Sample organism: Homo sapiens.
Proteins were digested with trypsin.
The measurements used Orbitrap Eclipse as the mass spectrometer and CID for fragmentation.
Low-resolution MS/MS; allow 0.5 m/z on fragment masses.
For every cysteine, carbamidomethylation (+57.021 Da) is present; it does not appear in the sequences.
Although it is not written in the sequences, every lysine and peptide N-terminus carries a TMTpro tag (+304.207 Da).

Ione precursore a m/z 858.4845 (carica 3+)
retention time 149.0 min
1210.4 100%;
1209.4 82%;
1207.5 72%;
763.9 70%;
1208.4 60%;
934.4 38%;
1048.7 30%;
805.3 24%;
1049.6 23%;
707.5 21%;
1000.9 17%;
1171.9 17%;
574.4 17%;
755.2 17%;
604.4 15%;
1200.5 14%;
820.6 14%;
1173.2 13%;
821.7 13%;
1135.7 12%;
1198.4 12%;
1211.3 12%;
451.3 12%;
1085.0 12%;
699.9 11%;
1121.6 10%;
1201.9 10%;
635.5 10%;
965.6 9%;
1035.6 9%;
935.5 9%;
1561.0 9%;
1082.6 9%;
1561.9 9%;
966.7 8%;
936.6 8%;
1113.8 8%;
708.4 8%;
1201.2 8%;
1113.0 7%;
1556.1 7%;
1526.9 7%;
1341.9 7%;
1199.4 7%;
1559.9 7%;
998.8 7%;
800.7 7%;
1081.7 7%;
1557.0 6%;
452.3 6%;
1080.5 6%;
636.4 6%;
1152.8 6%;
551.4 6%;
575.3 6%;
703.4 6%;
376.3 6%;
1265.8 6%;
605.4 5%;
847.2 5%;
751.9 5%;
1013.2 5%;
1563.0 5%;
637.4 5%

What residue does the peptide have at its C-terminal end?
Arginine (R)

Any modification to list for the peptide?
No reportable modification.

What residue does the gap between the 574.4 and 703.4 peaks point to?
The observed gap, 129.0, agrees with the residue mass of glutamate (E), 129.0.

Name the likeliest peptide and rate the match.
TVSDLIDQKVYELQASR, probability 99%

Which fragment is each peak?
574.4	y5
575.3	y5 iso1
703.4	y6
707.5	b4
708.4	b4 iso1
763.9	y10(2+)
805.3	b9(2+)
820.6	b5
934.4	y13(2+)
965.6	y8
1000.9	b12(2+)
1048.7	b7
1049.6	b7 iso1
1085.0	y16(2+)
1121.6	b14(2+)
1200.5	b16(2+)

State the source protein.
Eukaryotic translation initiation factor 3 subunit L (EIF3L, Q9Y262), residues 62 to 78.